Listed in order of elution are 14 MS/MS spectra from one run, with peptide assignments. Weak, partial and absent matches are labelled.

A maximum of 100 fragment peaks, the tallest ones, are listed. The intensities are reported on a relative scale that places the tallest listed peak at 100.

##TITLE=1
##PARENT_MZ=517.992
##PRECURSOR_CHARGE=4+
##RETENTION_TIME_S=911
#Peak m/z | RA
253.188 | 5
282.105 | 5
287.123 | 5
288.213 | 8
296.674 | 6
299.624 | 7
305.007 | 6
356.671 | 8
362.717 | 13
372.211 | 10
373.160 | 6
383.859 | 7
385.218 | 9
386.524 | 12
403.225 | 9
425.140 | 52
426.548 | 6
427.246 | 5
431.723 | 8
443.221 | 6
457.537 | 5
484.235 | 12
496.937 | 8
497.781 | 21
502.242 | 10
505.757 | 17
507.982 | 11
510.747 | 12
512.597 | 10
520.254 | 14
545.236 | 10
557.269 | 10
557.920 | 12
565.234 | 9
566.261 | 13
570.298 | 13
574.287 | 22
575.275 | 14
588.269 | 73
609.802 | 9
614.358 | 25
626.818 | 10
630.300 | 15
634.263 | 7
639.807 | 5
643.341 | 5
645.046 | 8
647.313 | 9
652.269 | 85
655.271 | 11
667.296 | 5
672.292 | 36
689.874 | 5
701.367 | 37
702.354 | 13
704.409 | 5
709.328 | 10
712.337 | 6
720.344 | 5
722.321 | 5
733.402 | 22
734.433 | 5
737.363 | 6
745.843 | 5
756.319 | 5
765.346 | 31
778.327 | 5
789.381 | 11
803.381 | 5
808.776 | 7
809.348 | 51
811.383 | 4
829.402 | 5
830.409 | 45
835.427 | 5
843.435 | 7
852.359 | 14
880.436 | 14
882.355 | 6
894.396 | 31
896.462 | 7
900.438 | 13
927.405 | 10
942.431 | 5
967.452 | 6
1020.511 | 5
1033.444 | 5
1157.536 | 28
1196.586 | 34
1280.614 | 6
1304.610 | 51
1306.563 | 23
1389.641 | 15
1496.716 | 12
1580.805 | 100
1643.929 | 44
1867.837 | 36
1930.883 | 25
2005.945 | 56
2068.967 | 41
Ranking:
#1 HGDDLRN(+0.98)TKHEISEM(+15.99)NR (fair)
Fragment matches: 385.218 = internal DLR | 425.140 = b4 | 502.242 = b13^3 | 510.747 = b9-H2O^2 | 565.234 = y4 | 588.269 = y5-CH4SO | 634.263 = y5-H2O | 652.269 = y5 | 765.346 = y6 | 809.348 = b7 | 880.436 = y14^2 | 894.396 = y7 | 967.452 = y8-CH4SO | 1157.536 = b10-H2O | 1304.610 = b11 | 1580.805 = y13-CH4SO

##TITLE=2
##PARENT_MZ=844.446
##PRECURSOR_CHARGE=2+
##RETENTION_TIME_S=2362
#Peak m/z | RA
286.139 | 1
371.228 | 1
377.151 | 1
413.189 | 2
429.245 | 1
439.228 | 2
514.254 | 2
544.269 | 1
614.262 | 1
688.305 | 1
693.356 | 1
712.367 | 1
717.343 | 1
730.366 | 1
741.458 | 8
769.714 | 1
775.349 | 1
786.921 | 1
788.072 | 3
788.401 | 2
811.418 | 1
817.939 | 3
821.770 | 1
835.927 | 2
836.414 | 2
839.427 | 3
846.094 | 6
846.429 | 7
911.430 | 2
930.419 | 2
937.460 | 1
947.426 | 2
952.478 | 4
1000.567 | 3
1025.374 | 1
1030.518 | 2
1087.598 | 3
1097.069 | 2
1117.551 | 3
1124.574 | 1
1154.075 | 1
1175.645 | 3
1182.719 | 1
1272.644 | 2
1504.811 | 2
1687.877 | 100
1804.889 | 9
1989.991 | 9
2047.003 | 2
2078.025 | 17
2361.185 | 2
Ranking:
#1 PSTLDSSSTAPAQLGKK (good)
Fragment matches: 286.139 = b3 | 514.254 = b5 | 688.305 = b7 | 693.356 = y14-NH3^2 | 741.458 = y7 | 775.349 = b8 | 786.921 = y16-H2O^2 | 835.927 = parent-NH3^2 | 947.426 = b10 | 1000.567 = y10 | 1087.598 = y11 | 1272.644 = y13-NH3 | 1687.877 = parent

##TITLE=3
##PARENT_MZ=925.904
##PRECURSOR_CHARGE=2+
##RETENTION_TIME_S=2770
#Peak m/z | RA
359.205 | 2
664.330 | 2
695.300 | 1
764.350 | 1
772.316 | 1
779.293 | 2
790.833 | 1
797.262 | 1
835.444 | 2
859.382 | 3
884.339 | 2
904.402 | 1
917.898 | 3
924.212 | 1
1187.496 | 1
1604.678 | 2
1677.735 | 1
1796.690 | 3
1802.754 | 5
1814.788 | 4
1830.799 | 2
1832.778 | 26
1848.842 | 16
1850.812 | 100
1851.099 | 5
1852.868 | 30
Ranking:
#1 SGKYDLDFKSPDDPSR, carrying an aluminium ion in place of three protons (+23.958 Da) at an undetermined site (speculative)
Fragment matches: 359.205 = y3 | 664.330 = b6 | 779.293 = y7-H2O | 1187.496 = y10 | 1850.812 = parent

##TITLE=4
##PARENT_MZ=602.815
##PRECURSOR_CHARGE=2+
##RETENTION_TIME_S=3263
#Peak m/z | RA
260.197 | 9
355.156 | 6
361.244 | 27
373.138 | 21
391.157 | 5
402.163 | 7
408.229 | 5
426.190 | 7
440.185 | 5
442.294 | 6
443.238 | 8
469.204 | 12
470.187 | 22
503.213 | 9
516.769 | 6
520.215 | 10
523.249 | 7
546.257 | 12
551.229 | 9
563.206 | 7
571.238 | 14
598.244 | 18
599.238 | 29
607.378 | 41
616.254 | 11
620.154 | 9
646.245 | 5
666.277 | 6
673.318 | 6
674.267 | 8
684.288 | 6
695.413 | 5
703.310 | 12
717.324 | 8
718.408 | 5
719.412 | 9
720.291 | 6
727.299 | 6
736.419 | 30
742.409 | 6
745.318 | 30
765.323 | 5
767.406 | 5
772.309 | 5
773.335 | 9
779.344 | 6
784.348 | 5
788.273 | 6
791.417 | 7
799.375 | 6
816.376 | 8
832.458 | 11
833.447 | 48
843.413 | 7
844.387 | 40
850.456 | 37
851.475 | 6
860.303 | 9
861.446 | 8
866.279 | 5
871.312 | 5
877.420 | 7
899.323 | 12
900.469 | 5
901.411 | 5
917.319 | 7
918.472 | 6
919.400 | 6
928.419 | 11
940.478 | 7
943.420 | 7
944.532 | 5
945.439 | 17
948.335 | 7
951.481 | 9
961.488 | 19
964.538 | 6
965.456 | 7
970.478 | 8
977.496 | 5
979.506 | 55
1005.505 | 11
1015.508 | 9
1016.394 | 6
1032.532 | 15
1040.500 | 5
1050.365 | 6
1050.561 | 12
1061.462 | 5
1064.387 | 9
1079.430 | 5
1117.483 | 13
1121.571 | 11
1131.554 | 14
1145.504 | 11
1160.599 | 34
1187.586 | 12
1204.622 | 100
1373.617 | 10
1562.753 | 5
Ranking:
#1 T(-18.01)AAENEFVTLK (fair)
#2 TAAE(-18.01)NEFVTLK (speculative)
Too few site-determining ions to place the modification firmly.
Fragment matches, assuming the first: 260.197 = y2 | 355.156 = b4 | 361.244 = y3 | 391.157 = internal NEF | 442.294 = y4-H2O | 469.204 = b5 | 516.769 = y9-H2O^2 | 598.244 = b6 | 607.378 = y5 | 718.408 = y6-H2O | 727.299 = b7-H2O | 736.419 = y6 | 745.318 = b7 | 832.458 = y7-H2O | 833.447 = y7-NH3 | 844.387 = b8 | 850.456 = y7 | 928.419 = b9-NH3 | 945.439 = b9 | 961.488 = y8-H2O | 979.506 = y8 | 1032.532 = y9-H2O | 1040.500 = b10-H2O | 1050.561 = y9 | 1121.571 = y10 | 1204.622 = parent

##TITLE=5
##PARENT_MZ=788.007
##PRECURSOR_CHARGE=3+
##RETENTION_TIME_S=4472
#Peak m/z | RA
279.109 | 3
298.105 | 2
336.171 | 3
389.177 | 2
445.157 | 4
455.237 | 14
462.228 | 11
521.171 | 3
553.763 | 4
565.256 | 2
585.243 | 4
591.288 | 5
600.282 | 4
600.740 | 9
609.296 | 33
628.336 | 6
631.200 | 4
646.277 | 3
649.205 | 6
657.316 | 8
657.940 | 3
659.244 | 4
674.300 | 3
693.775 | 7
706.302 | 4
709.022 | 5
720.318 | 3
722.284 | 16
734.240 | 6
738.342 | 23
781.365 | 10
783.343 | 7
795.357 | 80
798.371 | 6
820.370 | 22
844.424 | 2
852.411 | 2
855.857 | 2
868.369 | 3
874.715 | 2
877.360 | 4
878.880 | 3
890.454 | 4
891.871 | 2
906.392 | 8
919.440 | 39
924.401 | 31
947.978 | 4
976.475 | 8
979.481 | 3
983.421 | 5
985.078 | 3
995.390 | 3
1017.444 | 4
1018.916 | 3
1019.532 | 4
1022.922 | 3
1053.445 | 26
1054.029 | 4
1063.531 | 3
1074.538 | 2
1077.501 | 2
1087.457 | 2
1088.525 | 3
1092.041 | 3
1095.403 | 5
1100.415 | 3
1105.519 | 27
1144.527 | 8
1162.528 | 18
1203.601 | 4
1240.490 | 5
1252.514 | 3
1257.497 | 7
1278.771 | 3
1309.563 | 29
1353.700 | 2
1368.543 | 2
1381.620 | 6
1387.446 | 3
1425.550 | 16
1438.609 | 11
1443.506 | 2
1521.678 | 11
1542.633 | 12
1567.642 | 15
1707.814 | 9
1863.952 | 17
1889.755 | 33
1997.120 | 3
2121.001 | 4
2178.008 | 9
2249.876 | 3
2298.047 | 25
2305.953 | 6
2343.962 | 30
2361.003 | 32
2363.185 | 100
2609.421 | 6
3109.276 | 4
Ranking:
#1 AFVHW(+15.99)YVGEGM(+15.99)EEGEFSEAR (fair)
Fragment matches: 389.177 = y7-H2O^2 | 445.157 = internal EEGE | 455.237 = b4 | 462.228 = y4 | 591.288 = y5-H2O | 600.740 = y10^2 | 609.296 = y5 | 646.277 = b11-H2O^2 | 657.316 = b5 | 693.775 = y12^2 | 720.318 = y6-H2O | 722.284 = y13^2 | 738.342 = y6 | 795.357 = y7 | 820.370 = b6 | 868.369 = b15-H2O^2 | 877.360 = b15^2 | 906.392 = y8-H2O | 919.440 = b7 | 924.401 = y8 | 976.475 = b8 | 1022.922 = y17^2 | 1053.445 = y9 | 1105.519 = b9 | 1144.527 = b10-H2O | 1162.528 = b10 | 1240.490 = y11-NH3 | 1257.497 = y11 | 1309.563 = b11 | 1368.543 = y12-H2O | 1425.550 = y13-H2O | 1438.609 = b12 | 1542.633 = y14 | 1567.642 = b13 | 1889.755 = y16-H2O

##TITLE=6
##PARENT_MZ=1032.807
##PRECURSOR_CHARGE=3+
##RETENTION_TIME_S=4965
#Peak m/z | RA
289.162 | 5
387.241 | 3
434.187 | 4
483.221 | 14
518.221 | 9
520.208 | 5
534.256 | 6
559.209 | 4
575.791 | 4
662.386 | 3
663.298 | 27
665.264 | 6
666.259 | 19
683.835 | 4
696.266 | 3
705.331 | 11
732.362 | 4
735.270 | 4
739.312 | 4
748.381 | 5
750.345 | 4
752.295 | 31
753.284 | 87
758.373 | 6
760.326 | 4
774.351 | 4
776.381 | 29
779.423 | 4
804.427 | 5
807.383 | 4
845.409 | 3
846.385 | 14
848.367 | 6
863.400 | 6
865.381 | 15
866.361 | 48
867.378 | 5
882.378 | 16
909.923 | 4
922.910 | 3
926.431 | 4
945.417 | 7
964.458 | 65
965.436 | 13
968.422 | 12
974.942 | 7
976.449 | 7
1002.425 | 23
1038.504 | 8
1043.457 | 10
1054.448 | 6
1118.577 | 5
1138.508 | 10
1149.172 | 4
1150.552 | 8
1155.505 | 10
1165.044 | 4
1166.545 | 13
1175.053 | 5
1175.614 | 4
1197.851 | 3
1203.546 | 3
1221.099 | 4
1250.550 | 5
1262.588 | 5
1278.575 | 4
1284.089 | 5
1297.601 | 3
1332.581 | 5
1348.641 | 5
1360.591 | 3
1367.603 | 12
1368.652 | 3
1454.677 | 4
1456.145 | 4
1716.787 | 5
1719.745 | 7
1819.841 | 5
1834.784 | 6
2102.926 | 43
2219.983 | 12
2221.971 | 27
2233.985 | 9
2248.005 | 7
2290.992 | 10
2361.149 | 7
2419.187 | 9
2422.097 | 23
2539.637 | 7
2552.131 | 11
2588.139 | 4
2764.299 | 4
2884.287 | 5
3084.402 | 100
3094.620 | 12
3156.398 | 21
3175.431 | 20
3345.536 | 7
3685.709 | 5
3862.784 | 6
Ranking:
#1 VLYDAELSQMQT(+27.99)HVSDTSVVLSM(+15.99)DNNR (speculative)
Fragment matches: 289.162 = y2 | 575.791 = y10^2 | 665.264 = y5 | 735.270 = y6-NH3 | 752.295 = y6 | 804.427 = b7 | 845.409 = y15^2 | 848.367 = y7-NH3 | 865.381 = y7 | 909.923 = y16^2 | 964.458 = y8 | 965.436 = b17-NH3^2 | 1138.508 = y20-NH3^2 | 1150.552 = b10 | 1203.546 = y21^2 | 1348.641 = y12-H2O | 2588.139 = y23-H2O | 2884.287 = y25

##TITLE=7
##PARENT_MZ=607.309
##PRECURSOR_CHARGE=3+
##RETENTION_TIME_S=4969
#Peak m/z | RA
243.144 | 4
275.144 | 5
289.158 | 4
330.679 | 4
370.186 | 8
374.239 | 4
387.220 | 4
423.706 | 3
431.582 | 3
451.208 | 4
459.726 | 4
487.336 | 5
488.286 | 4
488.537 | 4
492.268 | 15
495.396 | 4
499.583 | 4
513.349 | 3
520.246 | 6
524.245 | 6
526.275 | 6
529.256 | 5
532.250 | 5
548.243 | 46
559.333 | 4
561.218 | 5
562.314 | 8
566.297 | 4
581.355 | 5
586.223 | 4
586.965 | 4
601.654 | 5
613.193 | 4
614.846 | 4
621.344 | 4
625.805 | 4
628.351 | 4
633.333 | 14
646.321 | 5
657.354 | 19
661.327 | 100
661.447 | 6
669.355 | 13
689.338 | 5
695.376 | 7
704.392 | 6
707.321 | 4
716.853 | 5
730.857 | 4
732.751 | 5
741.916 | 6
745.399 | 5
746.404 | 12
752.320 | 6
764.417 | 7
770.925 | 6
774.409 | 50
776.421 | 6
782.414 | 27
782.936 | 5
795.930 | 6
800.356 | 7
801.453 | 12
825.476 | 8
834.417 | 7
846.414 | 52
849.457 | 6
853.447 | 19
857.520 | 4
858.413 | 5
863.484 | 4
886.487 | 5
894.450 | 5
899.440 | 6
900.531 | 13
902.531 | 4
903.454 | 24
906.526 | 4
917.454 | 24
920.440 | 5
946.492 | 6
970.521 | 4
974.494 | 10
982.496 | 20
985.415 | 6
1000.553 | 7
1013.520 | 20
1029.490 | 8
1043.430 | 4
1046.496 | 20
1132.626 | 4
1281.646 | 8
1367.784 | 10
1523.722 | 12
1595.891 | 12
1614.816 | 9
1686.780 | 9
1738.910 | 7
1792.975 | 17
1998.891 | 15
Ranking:
#1 RFDEILEASD(-18.01)GIM(+15.99)VAR (speculative)
#2 RFDEILEAS(-18.01)DGIM(+15.99)VAR (speculative)
Too few site-determining ions to place the modification firmly.
Fragment matches, assuming the first: 423.706 = y8^2 | 492.268 = y4 | 548.243 = b4 | 633.333 = a5 | 661.327 = b5 | 774.409 = b6 | 782.414 = y8-CH4SO | 846.414 = y8 | 853.447 = y9-CH4SO | 899.440 = y9-H2O | 903.454 = b7 | 917.454 = y9 | 946.492 = a8 | 974.494 = b8 | 982.496 = y10-CH4SO | 1046.496 = y10

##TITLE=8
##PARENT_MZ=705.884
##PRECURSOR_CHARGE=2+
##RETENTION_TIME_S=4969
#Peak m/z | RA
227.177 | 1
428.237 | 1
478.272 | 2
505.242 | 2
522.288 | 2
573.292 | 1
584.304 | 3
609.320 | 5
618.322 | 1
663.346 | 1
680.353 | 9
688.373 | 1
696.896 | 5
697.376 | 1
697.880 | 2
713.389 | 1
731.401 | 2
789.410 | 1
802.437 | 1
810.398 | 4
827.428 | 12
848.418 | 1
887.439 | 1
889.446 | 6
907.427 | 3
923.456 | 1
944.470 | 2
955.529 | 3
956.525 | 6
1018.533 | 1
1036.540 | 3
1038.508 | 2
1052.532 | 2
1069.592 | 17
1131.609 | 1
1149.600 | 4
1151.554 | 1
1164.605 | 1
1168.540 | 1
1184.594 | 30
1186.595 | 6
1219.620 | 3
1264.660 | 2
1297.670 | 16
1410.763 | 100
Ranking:
#1 LLN(+0.98)NKFASFIDK (fair)
#2 LLNN(+0.98)KFASFIDK (speculative)
Too few site-determining ions to place the modification firmly.
Fragment matches, assuming the first: 227.177 = b2 | 478.272 = y8^2 | 522.288 = y4 | 609.320 = y5 | 663.346 = y6-NH3 | 680.353 = y6 | 697.376 = parent-NH3^2 | 697.880 = parent-NH3^2 M+1 | 713.389 = b6-H2O | 731.401 = b6 | 802.437 = b7 | 810.398 = y7-NH3 | 827.428 = y7 | 955.529 = y8 | 1018.533 = b9-H2O | 1036.540 = b9 | 1052.532 = y9-NH3 | 1131.609 = b10-H2O | 1184.594 = y10 | 1264.660 = b11 | 1297.670 = y11 | 1410.763 = parent

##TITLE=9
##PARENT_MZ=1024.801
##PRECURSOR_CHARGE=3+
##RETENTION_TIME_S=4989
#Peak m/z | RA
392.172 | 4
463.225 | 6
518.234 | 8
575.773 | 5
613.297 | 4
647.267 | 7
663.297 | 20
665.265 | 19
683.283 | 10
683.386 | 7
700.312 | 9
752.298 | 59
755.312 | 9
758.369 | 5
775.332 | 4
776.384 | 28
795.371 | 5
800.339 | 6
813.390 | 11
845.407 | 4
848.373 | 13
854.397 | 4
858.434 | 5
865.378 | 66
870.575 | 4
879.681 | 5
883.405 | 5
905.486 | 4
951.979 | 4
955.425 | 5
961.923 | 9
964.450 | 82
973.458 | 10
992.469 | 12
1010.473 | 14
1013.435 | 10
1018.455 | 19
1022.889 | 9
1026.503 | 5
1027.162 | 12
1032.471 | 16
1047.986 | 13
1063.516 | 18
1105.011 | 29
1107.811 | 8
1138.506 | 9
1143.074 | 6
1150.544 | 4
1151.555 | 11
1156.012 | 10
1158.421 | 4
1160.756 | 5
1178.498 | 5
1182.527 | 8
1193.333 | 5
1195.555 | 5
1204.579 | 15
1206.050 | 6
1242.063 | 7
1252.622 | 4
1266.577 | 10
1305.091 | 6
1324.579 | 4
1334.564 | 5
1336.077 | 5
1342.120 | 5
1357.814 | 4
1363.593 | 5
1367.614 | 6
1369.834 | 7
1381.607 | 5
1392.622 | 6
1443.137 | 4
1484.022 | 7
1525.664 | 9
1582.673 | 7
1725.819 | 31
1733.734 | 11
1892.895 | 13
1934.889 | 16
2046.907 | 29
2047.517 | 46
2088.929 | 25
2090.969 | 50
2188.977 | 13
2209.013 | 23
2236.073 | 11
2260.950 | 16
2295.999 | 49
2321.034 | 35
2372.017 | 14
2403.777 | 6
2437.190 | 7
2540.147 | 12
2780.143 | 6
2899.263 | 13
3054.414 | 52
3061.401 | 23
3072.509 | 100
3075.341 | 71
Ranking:
#1 HLNEEELGQLQTQASDT(+27.99)SVVLSM(+15.99)DNNR (speculative)
#2 HLNEEELGQLQT(+27.99)QASDTSVVLSM(+15.99)DNNR (speculative)
#3 HLNEEELGQLQTQAS(+27.99)DTSVVLSM(+15.99)DNNR (speculative)
Too few site-determining ions to place the modification firmly.
Fragment matches, assuming the first: 518.234 = y4 | 575.773 = y10^2 | 665.265 = y5 | 752.298 = y6 | 848.373 = b7-NH3 | 865.378 = y7 | 955.425 = y17^2 | 961.923 = b17^2 | 964.450 = y8 | 1032.471 = b9-H2O | 1063.516 = y9 | 1150.544 = y10 | 1195.555 = b22-H2O^2 | 1204.579 = b22^2 | 1392.622 = b25^2 | 2090.969 = b19-H2O

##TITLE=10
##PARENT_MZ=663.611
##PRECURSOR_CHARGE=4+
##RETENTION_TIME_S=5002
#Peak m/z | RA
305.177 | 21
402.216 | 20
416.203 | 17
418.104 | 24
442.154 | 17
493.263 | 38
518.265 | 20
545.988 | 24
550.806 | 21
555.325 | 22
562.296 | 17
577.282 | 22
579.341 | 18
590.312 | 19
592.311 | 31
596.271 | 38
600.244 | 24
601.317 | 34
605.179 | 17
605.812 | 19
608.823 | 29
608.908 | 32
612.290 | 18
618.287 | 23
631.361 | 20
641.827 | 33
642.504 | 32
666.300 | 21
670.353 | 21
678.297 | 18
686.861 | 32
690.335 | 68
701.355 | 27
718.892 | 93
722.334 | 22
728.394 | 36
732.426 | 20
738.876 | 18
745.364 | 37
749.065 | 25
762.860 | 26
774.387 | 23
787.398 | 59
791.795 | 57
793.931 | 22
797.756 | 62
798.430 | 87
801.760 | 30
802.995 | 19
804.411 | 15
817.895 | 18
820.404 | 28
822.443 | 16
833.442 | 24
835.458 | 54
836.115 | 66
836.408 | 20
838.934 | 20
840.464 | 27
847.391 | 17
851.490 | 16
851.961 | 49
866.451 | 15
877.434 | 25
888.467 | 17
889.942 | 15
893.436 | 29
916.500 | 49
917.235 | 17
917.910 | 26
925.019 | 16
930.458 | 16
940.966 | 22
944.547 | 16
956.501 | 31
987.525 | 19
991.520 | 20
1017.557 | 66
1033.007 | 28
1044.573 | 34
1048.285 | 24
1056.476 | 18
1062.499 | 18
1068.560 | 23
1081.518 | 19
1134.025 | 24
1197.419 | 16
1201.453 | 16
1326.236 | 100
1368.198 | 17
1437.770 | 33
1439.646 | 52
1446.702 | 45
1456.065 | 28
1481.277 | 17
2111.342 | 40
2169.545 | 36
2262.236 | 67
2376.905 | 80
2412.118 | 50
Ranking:
#1 FLEQQNKVLDTKW(+3.99)TLLQEQGTK (fair)
Fragment matches: 305.177 = y3 | 402.216 = y7^2 | 518.265 = b4 | 550.806 = b9^2 | 631.361 = y16^3 | 690.335 = y6 | 718.892 = y12^2 | 797.756 = y20^3 | 835.458 = y21^3 | 888.467 = b7 | 916.500 = y8 | 987.525 = b8 | 1017.557 = y9 | 2262.236 = y19

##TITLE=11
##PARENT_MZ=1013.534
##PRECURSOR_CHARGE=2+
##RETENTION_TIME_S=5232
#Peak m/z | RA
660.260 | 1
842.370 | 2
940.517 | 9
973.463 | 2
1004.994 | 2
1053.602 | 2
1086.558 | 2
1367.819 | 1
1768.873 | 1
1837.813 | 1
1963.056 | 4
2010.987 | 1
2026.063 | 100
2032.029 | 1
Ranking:
#1 GN(-17.03)GTSM(+15.99)ISLIIPPKDQISR (speculative)
Fragment matches: 660.260 = b7 | 842.370 = b9-H2O | 940.517 = y8 | 973.463 = b10 | 1053.602 = y9 | 2026.063 = parent

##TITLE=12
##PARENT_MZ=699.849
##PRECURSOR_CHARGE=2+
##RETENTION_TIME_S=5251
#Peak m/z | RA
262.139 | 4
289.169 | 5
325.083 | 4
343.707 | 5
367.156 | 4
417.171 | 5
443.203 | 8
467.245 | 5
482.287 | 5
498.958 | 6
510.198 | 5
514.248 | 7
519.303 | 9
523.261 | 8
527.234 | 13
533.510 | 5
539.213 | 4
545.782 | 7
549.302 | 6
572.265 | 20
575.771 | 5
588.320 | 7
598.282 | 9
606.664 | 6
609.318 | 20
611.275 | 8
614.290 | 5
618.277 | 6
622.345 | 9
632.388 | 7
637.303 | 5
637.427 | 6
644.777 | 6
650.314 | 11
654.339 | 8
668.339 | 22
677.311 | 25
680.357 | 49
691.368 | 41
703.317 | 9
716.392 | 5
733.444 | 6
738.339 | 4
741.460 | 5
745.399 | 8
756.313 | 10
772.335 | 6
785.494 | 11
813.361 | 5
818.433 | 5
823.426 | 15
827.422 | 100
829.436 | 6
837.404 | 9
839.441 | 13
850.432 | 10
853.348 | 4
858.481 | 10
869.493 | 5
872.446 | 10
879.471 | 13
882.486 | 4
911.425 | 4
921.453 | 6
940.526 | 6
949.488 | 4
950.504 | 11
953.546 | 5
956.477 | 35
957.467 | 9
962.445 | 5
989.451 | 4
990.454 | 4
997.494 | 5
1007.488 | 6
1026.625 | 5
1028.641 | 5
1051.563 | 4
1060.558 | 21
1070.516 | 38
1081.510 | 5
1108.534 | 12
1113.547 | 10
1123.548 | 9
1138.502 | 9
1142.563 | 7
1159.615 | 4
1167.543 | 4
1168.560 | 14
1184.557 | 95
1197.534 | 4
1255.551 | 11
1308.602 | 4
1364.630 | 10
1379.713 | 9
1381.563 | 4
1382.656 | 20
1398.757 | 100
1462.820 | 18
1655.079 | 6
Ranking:
#1 TLNNQ(+0.98)FASFIDK (good)
#2 TLNN(+0.98)QFASFIDK (speculative)
Too few site-determining ions to place the modification firmly.
Fragment matches, assuming the first: 262.139 = y2 | 572.265 = b5 | 609.318 = y5 | 680.357 = y6 | 827.422 = y7 | 956.477 = y8 | 1070.516 = y9 | 1167.543 = y10-NH3 | 1184.557 = y10

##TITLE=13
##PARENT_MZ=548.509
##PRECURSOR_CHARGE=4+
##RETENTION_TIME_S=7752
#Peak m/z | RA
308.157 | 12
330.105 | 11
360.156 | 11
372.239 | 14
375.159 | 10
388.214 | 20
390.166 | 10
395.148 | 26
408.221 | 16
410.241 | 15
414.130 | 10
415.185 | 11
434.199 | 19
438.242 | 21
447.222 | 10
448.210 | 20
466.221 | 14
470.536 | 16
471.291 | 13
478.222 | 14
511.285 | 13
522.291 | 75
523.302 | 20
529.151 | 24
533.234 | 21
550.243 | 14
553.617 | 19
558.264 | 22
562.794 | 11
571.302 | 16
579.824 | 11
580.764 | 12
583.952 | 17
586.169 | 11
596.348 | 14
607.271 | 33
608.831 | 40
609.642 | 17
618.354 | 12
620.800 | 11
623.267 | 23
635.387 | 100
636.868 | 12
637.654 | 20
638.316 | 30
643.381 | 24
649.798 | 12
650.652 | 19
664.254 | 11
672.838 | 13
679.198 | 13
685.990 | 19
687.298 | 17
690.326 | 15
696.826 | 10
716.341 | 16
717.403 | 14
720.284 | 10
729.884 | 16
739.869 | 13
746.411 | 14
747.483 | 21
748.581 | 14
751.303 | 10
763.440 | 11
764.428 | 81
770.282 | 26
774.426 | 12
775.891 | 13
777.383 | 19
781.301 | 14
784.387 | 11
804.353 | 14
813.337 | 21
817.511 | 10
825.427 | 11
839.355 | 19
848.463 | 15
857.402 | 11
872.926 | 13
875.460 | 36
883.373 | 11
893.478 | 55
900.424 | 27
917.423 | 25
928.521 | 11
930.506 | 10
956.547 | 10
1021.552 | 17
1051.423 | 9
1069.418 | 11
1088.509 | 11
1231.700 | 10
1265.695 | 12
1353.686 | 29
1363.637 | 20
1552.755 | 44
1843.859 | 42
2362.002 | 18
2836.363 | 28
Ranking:
#1 SDLEM(+15.99)QIESFTEELAYLR picked at isotope +1 (good)
Fragment matches: 438.242 = y7-H2O^2 | 562.794 = y9-NH3^2 | 571.302 = y9^2 | 618.354 = y5-NH3 | 635.387 = y5 | 720.284 = b6 | 746.411 = y6-H2O | 764.428 = y6 | 875.460 = y7-H2O | 893.478 = y7

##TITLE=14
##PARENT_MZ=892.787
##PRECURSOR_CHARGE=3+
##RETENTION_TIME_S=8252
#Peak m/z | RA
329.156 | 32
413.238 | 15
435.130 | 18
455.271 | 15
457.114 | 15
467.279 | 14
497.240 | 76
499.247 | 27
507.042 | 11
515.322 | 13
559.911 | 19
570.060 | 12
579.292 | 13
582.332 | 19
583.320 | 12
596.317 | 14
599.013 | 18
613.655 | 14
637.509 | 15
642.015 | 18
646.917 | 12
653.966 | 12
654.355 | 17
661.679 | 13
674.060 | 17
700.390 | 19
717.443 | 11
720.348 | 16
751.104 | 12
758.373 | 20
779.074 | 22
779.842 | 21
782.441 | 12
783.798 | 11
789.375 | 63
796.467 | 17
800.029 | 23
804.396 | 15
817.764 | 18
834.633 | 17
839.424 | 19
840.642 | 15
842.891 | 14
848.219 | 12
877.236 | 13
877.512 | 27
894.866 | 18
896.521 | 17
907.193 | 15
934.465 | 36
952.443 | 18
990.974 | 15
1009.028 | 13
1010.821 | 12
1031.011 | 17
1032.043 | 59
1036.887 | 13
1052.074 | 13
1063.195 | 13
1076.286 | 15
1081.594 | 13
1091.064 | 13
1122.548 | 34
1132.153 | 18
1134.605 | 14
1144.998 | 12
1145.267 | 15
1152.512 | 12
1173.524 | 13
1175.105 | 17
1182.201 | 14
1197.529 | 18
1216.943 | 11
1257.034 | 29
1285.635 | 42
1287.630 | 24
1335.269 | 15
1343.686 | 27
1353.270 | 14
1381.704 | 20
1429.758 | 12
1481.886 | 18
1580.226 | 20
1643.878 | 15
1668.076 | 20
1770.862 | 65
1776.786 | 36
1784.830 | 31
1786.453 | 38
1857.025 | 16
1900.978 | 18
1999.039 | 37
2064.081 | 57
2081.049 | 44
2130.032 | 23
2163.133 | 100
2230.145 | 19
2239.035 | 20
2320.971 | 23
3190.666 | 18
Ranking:
#1 M(+15.99)KEIAEAYLGYPVTNAVITVPAYF (fair)
Fragment matches: 329.156 = y2 | 497.240 = y4 | 596.317 = y5 | 789.375 = b7 | 952.443 = b8 | 1032.043 = b19-H2O^2 | 1122.548 = b10 | 1285.635 = b11 | 2081.049 = b19 | 2163.133 = b20-NH3

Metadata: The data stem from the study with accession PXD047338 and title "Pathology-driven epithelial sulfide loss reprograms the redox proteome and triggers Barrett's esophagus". Origin (species): Homo sapiens. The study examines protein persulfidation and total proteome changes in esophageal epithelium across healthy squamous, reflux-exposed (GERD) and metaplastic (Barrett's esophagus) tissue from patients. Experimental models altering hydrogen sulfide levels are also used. Recorded for this sample: material: esophageal biopsy. Protease for the digest: trypsin. Data acquired on timsTOF Pro 2.